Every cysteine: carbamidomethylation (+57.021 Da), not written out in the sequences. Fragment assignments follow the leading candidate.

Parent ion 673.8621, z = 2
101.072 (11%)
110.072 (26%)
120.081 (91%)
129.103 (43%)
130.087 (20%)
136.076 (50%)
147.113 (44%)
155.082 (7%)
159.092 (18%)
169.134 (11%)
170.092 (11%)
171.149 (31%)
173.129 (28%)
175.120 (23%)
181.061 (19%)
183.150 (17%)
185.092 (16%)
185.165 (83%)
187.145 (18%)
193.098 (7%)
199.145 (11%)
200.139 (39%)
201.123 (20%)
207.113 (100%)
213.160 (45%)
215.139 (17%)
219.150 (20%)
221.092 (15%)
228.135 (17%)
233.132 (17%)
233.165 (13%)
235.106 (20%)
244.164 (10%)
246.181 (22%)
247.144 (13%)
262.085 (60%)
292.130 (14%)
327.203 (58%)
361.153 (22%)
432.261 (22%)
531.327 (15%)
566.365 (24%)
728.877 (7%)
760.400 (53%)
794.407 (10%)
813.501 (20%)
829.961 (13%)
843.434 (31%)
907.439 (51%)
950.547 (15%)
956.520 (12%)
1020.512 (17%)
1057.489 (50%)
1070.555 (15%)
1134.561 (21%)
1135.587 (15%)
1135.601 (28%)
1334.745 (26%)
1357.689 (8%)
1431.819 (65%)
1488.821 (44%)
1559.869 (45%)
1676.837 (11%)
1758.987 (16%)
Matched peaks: 147.113 y1, 246.181 y2, 432.261 y3, 531.327 y4, 760.400 y7, 907.439 y8, 1020.512 y9, 1134.561 y10, 213.160 b2, 327.203 b3, 129.103 y1-18, 130.087 y1-17, 843.434 y8-64, 956.520 y9-64, 185.165 a2, 262.085 internal-M(ox)GG, 159.092 imm. W
Leading candidate: LVNLM(ox)GGDVWVK
How sure: firm
Modifications: oxidation on M5
Elemental formula: C61H99N15O17S
Calculated mass: 1345.7064 Da
Precursor error: +2.4 ppm
Matched intensity: 35%
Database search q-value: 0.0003
From protein: histidine kinase (SMACR_00616, A0A8S8ZHC5)
Protein positions: 911-922
Species: Sordaria macrospora
Measured neutral mass: 1345.710 Da
Residues the ladder does not order: L1-V2, G6-D8

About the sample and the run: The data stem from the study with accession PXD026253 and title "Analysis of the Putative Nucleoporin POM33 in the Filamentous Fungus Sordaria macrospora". Species of origin: Sordaria macrospora. Sample conditions: material: mycelium; medium: biomalt maize medium (BMM), liquid; time: 3 days growth; extract: anti-TagRFP-T pulldown, in-gel tryptic digest. Digestion: trypsin. The data come from Q Exactive HF. The peak lists were processed by MaxQuant, which moves fragments of known charge to their 1+ m/z.